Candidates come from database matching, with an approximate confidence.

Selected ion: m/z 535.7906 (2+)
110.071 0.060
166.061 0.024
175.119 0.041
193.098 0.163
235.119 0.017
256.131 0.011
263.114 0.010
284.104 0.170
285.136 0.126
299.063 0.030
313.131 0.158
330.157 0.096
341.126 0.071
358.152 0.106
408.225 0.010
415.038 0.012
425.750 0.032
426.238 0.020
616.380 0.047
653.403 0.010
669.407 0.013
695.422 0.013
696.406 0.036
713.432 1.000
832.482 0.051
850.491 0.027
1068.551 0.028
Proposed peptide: [Carbamidomethyl]-YHPGTVALR
Estimated confidence: high
Also possible: -
Mods: carbamidomethylation on the N-terminus; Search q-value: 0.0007; Protein match: Histone H3 (H3f4, A0A8I4SYN6); Taxon: Mus musculus; Measured neutral mass: 1069.567 Da; Residues whose order the peaks leave open: G4-L8
Assigned peaks: y1 +R 175.12; y6 616.38; y7 +P 713.43; y8 +H 850.49; y8^2 425.75; b2 +[Carbamidomethyl]-YH 358.15; y7-18 695.42; y7-17 696.41; y8-18 832.48; a1 193.10; a2 330.16; int HP 235.12; int PGT 256.13; int PGTVA 426.24; imm(H) 110.07

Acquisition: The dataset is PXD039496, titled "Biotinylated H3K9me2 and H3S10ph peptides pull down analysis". The specimen is from Mus musculus. Digested with trypsin. Measurements were performed with Orbitrap Fusion Lumos as the instrument. Fragment m/z values are singly charged equivalents where a charge could be assigned, and as recorded otherwise.